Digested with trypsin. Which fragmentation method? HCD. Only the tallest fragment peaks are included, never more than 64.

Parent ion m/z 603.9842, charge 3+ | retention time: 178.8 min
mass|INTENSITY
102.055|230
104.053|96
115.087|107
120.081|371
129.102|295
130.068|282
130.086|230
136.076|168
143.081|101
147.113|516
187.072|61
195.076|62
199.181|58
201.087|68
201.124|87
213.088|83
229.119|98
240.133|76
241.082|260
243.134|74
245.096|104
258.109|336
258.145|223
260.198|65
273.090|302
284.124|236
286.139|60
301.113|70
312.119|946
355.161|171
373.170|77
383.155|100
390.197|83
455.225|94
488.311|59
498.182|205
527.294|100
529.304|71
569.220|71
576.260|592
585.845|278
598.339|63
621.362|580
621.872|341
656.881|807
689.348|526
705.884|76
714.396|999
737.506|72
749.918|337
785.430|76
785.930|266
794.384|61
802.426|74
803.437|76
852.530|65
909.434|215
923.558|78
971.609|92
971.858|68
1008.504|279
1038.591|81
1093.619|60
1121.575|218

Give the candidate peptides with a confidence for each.
(pyro)-QEAADAALRVLIGENEK, probability 99%

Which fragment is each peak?
147.113 [y1], 390.197 [y3], 576.260 [y5], 689.348 [y6], 802.426 [y7], 529.304 [y9²⁺], 585.845 [y10²⁺], 621.362 [y11²⁺], 656.881 [y12²⁺], 714.396 [y13²⁺], 749.918 [y14²⁺], 785.430 [y15²⁺], 241.082 [b2], 312.119 [b3], 383.155 [b4], 498.182 [b5], 569.220 [b6], 909.434 [b9], 455.225 [b9²⁺], 1008.504 [b10], 129.102 [y1-H2O], 130.086 [y1-NH3], 258.145 [y2-H2O], 130.068 [y2-NH3²⁺], 373.170 [y3-NH3], 705.884 [y13-NH3²⁺], 213.088 [a2], 284.124 [a3], 355.161 [a4], 115.087 [int(AA-CO)], 143.081 [int(AA)], 187.072 [int(AD)], 201.087 [int(EA)], 258.109 [int(AAD)], 301.113 [int(GEN)], 102.055 [immonium E]